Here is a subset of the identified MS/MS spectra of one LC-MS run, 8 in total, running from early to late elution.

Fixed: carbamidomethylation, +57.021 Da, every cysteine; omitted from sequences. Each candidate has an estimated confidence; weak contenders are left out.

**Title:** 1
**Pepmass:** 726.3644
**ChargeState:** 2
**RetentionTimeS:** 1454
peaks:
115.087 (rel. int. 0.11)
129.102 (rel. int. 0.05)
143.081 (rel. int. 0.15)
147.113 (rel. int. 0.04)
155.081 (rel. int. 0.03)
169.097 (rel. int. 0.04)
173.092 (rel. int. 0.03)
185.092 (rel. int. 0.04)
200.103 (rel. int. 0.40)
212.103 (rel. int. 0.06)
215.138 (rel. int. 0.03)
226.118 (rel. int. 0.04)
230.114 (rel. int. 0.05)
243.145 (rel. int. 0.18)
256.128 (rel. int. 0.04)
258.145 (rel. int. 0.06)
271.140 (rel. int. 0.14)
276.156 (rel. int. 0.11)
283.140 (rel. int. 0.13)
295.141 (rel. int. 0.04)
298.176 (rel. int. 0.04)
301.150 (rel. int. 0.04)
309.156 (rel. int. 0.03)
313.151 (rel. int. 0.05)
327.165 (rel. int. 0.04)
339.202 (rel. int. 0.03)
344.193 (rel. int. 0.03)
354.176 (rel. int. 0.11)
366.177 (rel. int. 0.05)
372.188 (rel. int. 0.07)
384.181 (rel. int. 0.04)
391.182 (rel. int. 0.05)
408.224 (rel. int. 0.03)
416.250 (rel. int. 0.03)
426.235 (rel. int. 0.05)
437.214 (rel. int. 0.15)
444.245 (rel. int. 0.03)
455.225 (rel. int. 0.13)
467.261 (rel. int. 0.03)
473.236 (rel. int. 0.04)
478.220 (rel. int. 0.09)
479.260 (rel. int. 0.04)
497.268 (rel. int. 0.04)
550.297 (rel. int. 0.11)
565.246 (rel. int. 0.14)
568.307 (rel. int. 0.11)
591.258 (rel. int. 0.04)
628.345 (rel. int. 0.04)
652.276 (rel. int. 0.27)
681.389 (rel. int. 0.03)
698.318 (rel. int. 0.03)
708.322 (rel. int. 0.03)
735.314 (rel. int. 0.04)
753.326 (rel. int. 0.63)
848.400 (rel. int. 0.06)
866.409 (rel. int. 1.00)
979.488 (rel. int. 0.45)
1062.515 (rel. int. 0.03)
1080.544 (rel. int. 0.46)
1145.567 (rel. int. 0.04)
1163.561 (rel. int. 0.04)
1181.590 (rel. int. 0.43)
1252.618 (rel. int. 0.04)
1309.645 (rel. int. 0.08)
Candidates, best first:
* AAGATTIITSSSDEK (confidence 99%)
Peak labels: 147.113 [y1], 276.156 [y2], 391.182 [y3], 565.246 [y5], 652.276 [y6], 753.326 [y7], 866.409 [y8], 979.488 [y9], 1080.544 [y10], 1181.590 [y11], 1252.618 [y12], 1309.645 [y13], 143.081 [b2], 200.103 [b3], 271.140 [b4], 372.188 [b5], 473.236 [b6], 129.102 [y1-H2O], 258.145 [y2-H2O], 735.314 [y7-H2O], 848.400 [y8-H2O], 354.176 [b5-H2O], 455.225 [b6-H2O], 568.307 [b7-H2O], 681.389 [b8-H2O], 115.087 [a2], 243.145 [a4], 344.193 [a5], 155.081 [AT-H2O internal], 173.092 [AT internal], 212.103 [GAT-H2O internal], 215.138 [TI internal], 230.114 [GAT internal], 301.150 [AGAT internal]

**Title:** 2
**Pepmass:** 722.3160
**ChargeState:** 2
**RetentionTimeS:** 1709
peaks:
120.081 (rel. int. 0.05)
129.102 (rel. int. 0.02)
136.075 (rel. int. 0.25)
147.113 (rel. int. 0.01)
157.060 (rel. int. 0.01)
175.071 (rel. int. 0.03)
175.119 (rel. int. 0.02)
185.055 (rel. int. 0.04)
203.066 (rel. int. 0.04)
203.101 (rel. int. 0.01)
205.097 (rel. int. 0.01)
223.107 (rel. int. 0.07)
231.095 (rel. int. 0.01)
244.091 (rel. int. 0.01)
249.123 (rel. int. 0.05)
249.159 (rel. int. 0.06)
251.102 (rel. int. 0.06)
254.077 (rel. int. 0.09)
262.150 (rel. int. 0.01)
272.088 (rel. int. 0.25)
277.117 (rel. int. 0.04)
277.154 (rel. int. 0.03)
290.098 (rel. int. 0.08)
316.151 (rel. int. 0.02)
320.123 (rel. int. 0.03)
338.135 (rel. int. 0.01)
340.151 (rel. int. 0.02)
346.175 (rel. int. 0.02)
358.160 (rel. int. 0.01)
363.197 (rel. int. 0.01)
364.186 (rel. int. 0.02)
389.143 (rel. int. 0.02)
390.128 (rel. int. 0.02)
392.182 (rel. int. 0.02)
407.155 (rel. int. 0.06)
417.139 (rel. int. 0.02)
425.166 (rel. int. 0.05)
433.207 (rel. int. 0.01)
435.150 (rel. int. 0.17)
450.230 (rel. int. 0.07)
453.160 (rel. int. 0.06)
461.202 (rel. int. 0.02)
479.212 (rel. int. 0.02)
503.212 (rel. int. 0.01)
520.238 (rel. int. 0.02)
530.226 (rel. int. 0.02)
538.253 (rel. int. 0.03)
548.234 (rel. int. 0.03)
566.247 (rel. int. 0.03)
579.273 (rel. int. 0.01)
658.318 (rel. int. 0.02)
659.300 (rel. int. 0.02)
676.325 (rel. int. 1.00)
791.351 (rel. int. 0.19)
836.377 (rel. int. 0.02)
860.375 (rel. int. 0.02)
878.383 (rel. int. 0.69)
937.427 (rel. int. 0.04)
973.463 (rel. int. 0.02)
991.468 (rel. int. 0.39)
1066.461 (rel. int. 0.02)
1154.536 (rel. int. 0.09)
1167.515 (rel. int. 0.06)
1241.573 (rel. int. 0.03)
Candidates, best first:
* DSSYLSDPESTSR (confidence 99%)
Peak labels: 175.119 [y1], 262.150 [y2], 363.197 [y3], 450.230 [y4], 579.273 [y5], 676.325 [y6], 791.351 [y7], 878.383 [y8], 991.468 [y9], 1154.536 [y10], 1241.573 [y11], 203.066 [b2], 290.098 [b3], 453.160 [b4], 566.247 [b5], 346.175 [y3-NH3], 433.207 [y4-NH3], 658.318 [y6-H2O], 659.300 [y6-NH3], 860.375 [y8-H2O], 973.463 [y9-H2O], 185.055 [b2-H2O], 272.088 [b3-H2O], 435.150 [b4-H2O], 548.234 [b5-H2O], 175.071 [a2], 425.166 [a4], 538.253 [a5], 223.107 [SY-CO internal], 249.159 [YL-CO internal], 251.102 [SY internal], 277.154 [YL internal], 316.151 [LSD internal], 320.123 [SSY-H2O internal], 338.135 [SSY internal], 364.186 [SYL internal], 479.212 [YLSD internal], 136.075 [imm(Y)]

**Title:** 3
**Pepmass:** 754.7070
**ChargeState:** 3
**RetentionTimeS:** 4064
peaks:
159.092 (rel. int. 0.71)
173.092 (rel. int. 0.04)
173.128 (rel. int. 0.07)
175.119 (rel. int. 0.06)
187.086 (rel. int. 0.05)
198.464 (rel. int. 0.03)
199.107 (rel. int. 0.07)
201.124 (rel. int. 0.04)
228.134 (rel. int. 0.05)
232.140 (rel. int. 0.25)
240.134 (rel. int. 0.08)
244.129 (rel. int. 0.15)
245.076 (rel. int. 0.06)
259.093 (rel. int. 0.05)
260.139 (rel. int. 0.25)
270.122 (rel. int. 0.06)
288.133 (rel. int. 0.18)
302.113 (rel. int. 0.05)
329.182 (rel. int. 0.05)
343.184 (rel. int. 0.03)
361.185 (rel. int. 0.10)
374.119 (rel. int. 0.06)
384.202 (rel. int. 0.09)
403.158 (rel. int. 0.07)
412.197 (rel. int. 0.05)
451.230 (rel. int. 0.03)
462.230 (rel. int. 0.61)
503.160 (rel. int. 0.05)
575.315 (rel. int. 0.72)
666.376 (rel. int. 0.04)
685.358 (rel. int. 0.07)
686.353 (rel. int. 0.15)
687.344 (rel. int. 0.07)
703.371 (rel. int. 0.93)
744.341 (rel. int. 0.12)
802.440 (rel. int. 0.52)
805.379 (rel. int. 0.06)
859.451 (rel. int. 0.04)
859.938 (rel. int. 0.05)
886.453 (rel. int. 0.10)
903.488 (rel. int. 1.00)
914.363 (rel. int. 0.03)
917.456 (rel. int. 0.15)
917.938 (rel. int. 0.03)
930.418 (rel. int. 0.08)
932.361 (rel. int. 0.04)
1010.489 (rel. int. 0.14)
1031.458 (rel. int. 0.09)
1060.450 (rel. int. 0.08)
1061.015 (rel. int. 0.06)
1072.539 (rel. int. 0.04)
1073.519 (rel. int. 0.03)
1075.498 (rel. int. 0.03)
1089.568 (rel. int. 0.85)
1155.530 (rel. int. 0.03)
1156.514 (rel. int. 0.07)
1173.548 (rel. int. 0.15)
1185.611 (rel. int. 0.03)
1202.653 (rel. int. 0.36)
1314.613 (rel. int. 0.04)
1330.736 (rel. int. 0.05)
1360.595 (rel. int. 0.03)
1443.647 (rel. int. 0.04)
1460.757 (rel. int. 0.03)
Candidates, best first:
* AATWDEEEKLWTVQITEGR (confidence 99%)
Peak labels: 175.119 [y1], 232.140 [y2], 361.185 [y3], 462.230 [y4], 575.315 [y5], 703.371 [y6], 802.440 [y7], 903.488 [y8], 1089.568 [y9], 1202.653 [y10], 1330.736 [y11], 244.129 [b3], 932.361 [b8], 1060.450 [b9], 1173.548 [b10], 685.358 [y6-H2O], 686.353 [y6-NH3], 343.184 [y6-H2O^2], 886.453 [y8-NH3], 1072.539 [y9-NH3], 412.197 [b4-H2O], 1155.530 [b10-H2O], 1156.514 [b10-NH3], 1443.647 [b12-NH3], 173.092 [AT internal], 173.128 [TV-CO internal], 201.124 [TV internal], 228.134 [VQ internal], 245.076 [DE internal], 259.093 [EE internal], 260.139 [TW-CO internal], 270.122 [TW-H2O internal], 288.133 [TW internal], 302.113 [WD internal], 329.182 [TVQ internal], 374.119 [DEE internal], 403.158 [TWD internal], 503.160 [DEEE internal], 159.092 [imm(W)]

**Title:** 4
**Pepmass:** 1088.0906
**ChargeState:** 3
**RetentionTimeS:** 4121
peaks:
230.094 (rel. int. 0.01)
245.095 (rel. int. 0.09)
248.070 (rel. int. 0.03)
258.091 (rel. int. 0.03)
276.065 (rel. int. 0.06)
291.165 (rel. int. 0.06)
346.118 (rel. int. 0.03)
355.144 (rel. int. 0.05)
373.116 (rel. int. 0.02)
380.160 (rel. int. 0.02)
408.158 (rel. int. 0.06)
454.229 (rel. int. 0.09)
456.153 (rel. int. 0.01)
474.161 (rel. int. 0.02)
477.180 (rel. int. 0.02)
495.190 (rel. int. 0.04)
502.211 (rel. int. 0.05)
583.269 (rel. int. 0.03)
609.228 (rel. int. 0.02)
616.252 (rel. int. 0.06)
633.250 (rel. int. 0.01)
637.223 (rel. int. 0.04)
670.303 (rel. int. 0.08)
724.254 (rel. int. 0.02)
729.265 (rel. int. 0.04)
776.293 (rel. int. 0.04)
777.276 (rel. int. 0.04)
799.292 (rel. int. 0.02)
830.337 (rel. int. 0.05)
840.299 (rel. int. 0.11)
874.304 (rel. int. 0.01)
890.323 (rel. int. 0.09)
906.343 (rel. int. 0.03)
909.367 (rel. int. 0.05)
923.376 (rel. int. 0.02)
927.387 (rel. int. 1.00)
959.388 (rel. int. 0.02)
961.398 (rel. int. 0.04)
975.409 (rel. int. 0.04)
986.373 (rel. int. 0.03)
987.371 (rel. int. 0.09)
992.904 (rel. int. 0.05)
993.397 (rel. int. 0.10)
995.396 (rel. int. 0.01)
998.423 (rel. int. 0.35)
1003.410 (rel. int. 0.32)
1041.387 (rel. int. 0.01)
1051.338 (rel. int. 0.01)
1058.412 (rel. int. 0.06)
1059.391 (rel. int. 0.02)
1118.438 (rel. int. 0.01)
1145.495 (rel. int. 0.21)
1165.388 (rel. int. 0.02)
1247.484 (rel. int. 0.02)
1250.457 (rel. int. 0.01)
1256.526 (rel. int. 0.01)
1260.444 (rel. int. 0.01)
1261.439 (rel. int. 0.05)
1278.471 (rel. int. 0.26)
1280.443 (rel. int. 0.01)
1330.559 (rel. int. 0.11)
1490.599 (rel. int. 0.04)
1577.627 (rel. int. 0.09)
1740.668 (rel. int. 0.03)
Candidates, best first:
* DCPPCFNCNLPM[Oxidation]YSCGQFAPCSEYSGK (confidence 99%)
Peak labels: 291.165 [y3], 454.229 [y4], 583.269 [y5], 670.303 [y6], 830.337 [y7], 927.387 [y8], 998.423 [y9], 1145.495 [y10], 1330.559 [y12], 1490.599 [y13], 1577.627 [y14], 1740.668 [y15], 992.904 [y17^2], 276.065 [b2], 373.116 [b3], 777.276 [b6], 1051.338 [b8], 1165.388 [b9], 1278.471 [b10], 909.367 [y8-H2O], 1256.526 [y11-NH3], 1260.444 [b10-H2O], 1261.439 [b10-NH3], 248.070 [a2], 230.094 [CP-CO internal], 245.095 [PM[Oxidation] internal], 258.091 [CP internal], 346.118 [CGQ internal], 355.144 [CPP internal], 408.158 [PM[Oxidation]Y internal], 495.190 [PM[Oxidation]YS internal], 502.211 [PPCF internal], 616.252 [PPCFN internal], 993.397 [y17^2 13C]

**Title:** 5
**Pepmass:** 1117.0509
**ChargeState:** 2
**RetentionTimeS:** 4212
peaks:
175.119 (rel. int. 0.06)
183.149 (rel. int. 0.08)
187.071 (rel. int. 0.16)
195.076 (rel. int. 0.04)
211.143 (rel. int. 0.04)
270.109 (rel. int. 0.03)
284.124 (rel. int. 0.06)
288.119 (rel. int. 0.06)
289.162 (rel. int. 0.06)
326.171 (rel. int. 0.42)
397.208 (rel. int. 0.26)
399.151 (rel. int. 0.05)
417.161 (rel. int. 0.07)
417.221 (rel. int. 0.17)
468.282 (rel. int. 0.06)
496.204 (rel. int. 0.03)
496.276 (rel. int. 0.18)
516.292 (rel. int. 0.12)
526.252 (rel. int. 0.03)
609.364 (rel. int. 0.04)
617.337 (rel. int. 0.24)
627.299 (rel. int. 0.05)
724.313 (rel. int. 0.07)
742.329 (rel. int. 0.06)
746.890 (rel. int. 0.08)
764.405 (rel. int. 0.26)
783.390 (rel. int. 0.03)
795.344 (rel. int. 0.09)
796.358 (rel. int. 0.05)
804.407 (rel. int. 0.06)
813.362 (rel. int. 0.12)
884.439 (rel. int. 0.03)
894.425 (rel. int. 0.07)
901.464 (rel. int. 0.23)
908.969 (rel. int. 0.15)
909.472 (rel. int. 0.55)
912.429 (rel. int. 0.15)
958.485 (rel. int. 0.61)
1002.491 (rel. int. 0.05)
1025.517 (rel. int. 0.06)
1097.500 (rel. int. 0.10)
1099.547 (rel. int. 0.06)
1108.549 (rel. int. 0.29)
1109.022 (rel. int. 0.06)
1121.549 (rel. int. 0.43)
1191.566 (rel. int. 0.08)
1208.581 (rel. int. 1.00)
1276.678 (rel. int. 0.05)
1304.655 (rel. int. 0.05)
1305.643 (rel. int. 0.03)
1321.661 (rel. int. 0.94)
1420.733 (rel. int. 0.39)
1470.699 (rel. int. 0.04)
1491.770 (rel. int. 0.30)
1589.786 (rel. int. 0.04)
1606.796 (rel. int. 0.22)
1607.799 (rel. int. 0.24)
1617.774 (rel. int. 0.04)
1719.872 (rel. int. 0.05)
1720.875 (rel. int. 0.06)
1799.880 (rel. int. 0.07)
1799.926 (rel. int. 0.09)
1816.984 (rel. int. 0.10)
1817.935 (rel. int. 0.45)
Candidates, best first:
* ETGEPLDAVLSYGHFTVQNR (confidence 99%)
Peak labels: 175.119 [y1], 289.162 [y2], 417.221 [y3], 516.292 [y4], 617.337 [y5], 764.405 [y6], 901.464 [y7], 958.485 [y8], 1121.549 [y9], 1208.581 [y10], 1321.661 [y11], 1420.733 [y12], 1491.770 [y13], 1606.796 [y14], 1719.872 [y15], 908.969 [y16^2], 288.119 [b3], 417.161 [b4], 627.299 [b6], 742.329 [b7], 813.362 [b8], 912.429 [b9], 1025.517 [b10], 884.439 [y7-NH3], 270.109 [b3-H2O], 399.151 [b4-H2O], 496.204 [b5-H2O], 724.313 [b7-H2O], 894.425 [b9-H2O], 183.149 [PL-CO internal], 187.071 [GE internal], 211.143 [PL internal], 284.124 [GEP internal], 326.171 [PLD internal], 397.208 [GEPL internal], 496.276 [PLDAV internal], 609.364 [PLDAVL internal], 1607.799 [y14 13C], 1720.875 [y15 13C]

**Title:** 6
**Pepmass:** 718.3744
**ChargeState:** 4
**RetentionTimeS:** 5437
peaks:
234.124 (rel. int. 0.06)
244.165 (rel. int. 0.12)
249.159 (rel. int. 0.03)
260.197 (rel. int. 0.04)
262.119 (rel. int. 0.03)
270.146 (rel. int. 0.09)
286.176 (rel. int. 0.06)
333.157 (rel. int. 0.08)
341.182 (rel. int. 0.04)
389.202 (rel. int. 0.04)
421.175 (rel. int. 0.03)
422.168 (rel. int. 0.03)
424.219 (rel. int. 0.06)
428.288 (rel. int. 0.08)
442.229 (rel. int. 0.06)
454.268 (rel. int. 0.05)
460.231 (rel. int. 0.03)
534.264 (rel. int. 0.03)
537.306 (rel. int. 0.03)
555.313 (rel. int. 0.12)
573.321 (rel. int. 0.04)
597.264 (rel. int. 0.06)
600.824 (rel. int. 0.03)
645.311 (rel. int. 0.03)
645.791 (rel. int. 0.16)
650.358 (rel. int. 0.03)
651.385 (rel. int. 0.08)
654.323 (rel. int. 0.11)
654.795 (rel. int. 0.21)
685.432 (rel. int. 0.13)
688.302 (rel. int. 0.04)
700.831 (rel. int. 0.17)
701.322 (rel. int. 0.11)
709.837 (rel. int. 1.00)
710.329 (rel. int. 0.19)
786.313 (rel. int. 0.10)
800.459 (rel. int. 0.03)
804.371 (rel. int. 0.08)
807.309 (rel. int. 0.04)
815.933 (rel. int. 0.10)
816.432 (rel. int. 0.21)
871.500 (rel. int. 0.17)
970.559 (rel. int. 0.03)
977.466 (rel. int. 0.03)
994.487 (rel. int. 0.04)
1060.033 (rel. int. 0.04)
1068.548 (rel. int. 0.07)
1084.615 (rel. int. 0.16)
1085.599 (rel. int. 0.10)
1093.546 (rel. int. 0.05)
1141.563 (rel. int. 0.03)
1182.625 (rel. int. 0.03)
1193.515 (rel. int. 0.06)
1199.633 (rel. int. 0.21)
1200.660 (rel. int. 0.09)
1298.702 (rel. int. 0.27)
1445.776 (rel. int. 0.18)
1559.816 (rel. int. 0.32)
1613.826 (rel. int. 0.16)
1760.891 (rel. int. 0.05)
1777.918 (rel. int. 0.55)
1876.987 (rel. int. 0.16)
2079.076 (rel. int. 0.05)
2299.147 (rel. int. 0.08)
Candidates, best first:
* TSVTALYGSNVFANFVDNVADRTPALK (confidence 99%)
Peak labels: 260.197 [y2], 428.288 [y4], 685.432 [y6], 800.459 [y7], 871.500 [y8], 970.559 [y9], 1084.615 [y10], 1199.633 [y11], 1298.702 [y12], 1445.776 [y13], 1559.816 [y14], 815.933 [y15^2], 1777.918 [y16], 1876.987 [y17], 389.202 [b4], 460.231 [b5], 573.321 [b6], 994.487 [b10], 1093.546 [b11], 1182.625 [y11-NH3], 1613.826 [y15-NH3], 1760.891 [y16-NH3], 270.146 [b3-H2O], 442.229 [b5-H2O], 555.313 [b6-H2O], 977.466 [b10-NH3], 234.124 [NF-CO internal], 262.119 [NF internal], 286.176 [TAL internal], 333.157 [FAN internal], 422.168 [YGSN internal]

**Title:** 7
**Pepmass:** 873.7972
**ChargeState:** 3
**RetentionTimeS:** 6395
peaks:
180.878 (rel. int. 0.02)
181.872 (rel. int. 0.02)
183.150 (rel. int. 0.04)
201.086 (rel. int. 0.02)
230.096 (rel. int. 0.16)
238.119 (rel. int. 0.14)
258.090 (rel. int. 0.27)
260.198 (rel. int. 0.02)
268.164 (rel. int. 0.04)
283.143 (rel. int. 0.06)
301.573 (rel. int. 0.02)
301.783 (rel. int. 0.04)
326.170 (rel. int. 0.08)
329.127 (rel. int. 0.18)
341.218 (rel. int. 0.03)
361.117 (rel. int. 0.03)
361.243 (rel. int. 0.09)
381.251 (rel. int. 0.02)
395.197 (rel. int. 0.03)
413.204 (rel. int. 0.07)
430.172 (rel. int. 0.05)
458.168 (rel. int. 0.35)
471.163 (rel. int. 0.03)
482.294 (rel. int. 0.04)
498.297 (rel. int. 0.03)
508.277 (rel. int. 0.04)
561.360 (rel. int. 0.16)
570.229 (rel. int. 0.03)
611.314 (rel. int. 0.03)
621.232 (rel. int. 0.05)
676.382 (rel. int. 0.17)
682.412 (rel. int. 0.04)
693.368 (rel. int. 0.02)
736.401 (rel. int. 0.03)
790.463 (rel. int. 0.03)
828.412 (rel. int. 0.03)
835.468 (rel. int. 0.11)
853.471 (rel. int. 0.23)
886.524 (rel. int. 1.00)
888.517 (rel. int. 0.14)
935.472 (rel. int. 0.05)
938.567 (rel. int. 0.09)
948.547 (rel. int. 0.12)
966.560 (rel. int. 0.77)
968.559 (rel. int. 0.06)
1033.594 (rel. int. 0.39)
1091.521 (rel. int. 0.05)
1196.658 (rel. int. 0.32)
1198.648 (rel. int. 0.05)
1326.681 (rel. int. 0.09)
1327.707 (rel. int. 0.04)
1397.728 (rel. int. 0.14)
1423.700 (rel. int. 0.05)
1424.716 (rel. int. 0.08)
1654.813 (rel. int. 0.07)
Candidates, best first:
* TPGLISLGGGLPCAEYFPIDSITLK (confidence 90%)
Peak labels: 260.198 [y2], 361.243 [y3], 561.360 [y5], 676.382 [y6], 886.524 [y8], 1033.594 [y9], 1196.658 [y10], 482.294 [b5], 682.412 [b7], 853.471 [b10], 966.560 [b11], 1423.700 [b15], 238.119 [b3-H2O], 835.468 [b10-H2O], 948.547 [b11-H2O], 938.567 [a11], 201.086 [AE internal], 230.096 [PC-CO internal], 258.090 [PC internal], 268.164 [PGL internal], 326.170 [PID internal], 329.127 [PCA internal], 361.117 [CAE internal], 381.251 [PGLI internal], 413.204 [PIDS internal], 458.168 [PCAE internal], 621.232 [PCAEY internal]

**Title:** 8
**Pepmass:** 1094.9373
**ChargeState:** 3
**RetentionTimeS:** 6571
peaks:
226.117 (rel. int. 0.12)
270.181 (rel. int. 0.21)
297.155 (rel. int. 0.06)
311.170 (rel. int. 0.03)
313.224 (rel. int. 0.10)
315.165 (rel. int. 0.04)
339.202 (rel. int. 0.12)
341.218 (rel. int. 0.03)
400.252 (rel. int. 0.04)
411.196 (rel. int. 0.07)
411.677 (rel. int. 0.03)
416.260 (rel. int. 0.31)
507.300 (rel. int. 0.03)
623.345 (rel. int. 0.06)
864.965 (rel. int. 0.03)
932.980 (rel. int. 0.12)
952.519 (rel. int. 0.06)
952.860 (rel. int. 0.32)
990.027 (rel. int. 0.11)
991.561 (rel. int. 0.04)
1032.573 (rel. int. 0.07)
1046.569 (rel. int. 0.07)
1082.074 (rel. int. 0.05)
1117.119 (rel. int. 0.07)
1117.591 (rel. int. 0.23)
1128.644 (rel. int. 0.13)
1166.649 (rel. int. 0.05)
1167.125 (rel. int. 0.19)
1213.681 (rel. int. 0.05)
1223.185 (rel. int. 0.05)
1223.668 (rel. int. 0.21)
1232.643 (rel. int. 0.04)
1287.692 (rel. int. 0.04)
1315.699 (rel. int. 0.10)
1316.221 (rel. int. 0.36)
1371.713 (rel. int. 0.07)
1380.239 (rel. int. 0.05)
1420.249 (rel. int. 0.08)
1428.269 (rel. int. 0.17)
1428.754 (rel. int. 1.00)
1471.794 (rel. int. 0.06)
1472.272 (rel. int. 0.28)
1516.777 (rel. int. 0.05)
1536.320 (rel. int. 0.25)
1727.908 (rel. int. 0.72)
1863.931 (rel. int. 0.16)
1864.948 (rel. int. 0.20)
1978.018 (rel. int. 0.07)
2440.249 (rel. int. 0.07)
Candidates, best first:
* IVGASPQGQLVAAILHPNGNIAEFLLQDGLAR (confidence 90%)
Peak labels: 416.260 [y4], 1032.573 [y9], 1232.643 [y11], 1727.908 [y16], 1864.948 [y17], 932.980 [y17^2], 1978.018 [y18], 1117.119 [y21^2], 1166.649 [y22^2], 1223.185 [y23^2], 1315.699 [y25^2], 1428.269 [y27^2], 1471.794 [y28^2], 270.181 [b3], 341.218 [b4], 507.300 [b6-H2O], 1117.591 [b23-NH3^2], 313.224 [a4], 315.165 [VGAS internal], 411.196 [PQGQ internal], 623.345 [PQGQLV internal]

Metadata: The origin of the sample is Sordaria macrospora. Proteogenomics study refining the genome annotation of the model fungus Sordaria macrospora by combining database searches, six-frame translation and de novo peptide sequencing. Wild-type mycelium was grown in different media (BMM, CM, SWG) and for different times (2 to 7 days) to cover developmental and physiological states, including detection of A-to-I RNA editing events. The peptides come from proteins digested with trypsin.